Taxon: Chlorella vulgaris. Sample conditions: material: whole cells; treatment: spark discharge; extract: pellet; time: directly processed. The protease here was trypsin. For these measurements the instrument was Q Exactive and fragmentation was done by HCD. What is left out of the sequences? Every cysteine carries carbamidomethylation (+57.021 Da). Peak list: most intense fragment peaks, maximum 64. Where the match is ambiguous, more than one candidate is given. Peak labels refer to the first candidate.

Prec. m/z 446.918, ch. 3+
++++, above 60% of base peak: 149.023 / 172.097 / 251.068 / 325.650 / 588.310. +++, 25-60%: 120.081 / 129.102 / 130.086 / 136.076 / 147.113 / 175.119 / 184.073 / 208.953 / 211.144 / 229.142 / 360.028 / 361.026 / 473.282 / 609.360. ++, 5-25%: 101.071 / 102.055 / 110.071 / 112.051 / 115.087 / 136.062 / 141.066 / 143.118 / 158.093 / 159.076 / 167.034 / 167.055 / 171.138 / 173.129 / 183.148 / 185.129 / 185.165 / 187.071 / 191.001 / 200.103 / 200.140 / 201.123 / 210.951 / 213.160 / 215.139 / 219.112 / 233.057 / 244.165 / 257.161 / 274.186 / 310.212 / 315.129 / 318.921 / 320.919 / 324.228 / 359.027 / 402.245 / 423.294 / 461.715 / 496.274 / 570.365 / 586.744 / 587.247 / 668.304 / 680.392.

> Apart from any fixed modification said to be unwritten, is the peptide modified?
No modification to report.

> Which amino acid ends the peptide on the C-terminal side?
Arginine, i.e. R.

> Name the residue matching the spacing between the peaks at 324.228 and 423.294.
The distance between the peaks is 99.066, which fits the residue mass of valine (V), 99.068.

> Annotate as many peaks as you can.
imm(Q) at 101.071, y1-NH3 at 158.093, y1 at 175.119, a2 at 183.148, b2 at 211.144, y2-NH3 at 257.161, y2 at 274.186, int PLV at 310.212, int DAQ at 315.129, b3 at 324.228, y3 at 402.245, b4 at 423.294, y4 at 473.282, int PLVAD at 496.274, y5 at 588.310, b6 at 609.360, b7 at 680.392

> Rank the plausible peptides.
LPLVADAADAQVR
Est. probability: 0.99
Runners-up: none

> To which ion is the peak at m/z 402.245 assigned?
m/z 402.245 is labelled y3, which refers to the last 3 residues (QVR), charge 1+.

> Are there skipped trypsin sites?
No, none.

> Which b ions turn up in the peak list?
b2, b3, b4, b6 and b7.